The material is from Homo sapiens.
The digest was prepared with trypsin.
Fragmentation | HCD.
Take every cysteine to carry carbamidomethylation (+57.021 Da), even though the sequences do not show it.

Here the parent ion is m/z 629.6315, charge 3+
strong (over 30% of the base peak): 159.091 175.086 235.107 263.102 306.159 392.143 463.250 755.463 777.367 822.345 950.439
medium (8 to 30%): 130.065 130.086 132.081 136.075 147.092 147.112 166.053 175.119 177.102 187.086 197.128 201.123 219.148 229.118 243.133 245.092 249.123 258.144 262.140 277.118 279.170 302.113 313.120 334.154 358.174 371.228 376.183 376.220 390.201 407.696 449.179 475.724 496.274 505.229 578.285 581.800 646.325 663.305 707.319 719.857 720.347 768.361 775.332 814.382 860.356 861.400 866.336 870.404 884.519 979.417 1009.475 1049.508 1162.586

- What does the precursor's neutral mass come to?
  The value is 1885.873 Da, the product of (m/z − 1.00728) and 3.

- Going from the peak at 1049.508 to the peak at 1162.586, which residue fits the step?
  gap=113.078; residue=leucine or isoleucine (L/I); residue mass=113.084

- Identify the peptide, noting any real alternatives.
  FWDFELVKDEN(+0.98)STQK
Confidence: very strong, 99%

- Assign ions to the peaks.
  y1 at 147.112, y3 at 376.220, y4 at 463.250, y6 at 707.319, y7 at 822.345, y8 at 950.439, y8^2 at 475.724, y9 at 1049.508, y10 at 1162.586, y10^2 at 581.800, y11^2 at 646.325, y12^2 at 719.857, y13^2 at 777.367, y14^2 at 870.404, b2 at 334.154, b3 at 449.179, y1-NH3 at 130.086, y2-NH3 at 258.144, y13-H2O^2 at 768.361, y14-H2O^2 at 861.400, a2 at 306.159, internal DF-CO at 235.107, internal EL at 243.133, internal FE-CO at 249.123, internal DF at 263.102, internal FE at 277.118, internal WD at 302.113, internal FEL at 390.201, internal DFE at 392.143, internal DFEL at 505.229, imm(W) at 159.091